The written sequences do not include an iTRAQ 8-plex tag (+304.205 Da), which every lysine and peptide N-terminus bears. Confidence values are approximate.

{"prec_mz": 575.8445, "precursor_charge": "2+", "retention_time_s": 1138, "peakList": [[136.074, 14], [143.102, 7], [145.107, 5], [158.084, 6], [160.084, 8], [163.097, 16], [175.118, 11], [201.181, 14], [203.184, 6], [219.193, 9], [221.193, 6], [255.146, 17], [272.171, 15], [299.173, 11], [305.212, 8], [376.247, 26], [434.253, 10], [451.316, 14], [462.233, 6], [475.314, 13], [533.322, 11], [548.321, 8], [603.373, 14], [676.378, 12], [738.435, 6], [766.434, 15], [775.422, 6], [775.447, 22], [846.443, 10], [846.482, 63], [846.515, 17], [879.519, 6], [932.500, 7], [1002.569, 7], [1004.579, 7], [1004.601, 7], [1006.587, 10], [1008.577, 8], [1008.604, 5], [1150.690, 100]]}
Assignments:
y1: 175.12
y2: 272.17
y4: 548.32
y5: 676.38
y6: 775.45
b1: 376.25
b2: 475.31
b3: 603.37
b4: 766.43
b5: 879.52
y2-NH3: 255.15
precursor: 1150.69
immonium Y: 136.07
intact tag: 305.21
Interpretation: AVQYIPR, secure, 99%
Mods: only the fixed ones
Elemental formula: C46[13C]7H87N14[15N]O13
Monoisotopic mass: 1149.6813 Da
Precursor error: -5.9 ppm
Intensity explained: 50%
Backbone bonds with an ion: 6 of 6
Protein's organism: Thermococcus eurythermalis
Observed mass: 1149.674 Da
Order taken from the database: none

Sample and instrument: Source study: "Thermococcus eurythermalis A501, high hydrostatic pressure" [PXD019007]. This sample is of Thermococcus eurythermalis origin. Quantitative proteomics of the hyperthermophilic, piezophilic archaeon Thermococcus eurythermalis A501 under extreme stresses, here high hydrostatic pressure. Cells grown at 40 MPa (at 85°C and 95°C) were compared with the optimal condition (85°C, pH 7, 2.3% NaCl, 10 MPa), using quadruplicate cultures and 8-plex iTRAQ labelling. Conditions of this sample: strain: A501; material: cells; medium: Thermococcales rich medium; genome: CP008887-CP008888. Proteins were proteolysed with trypsin. Analysis was carried out on TripleTOF 5600.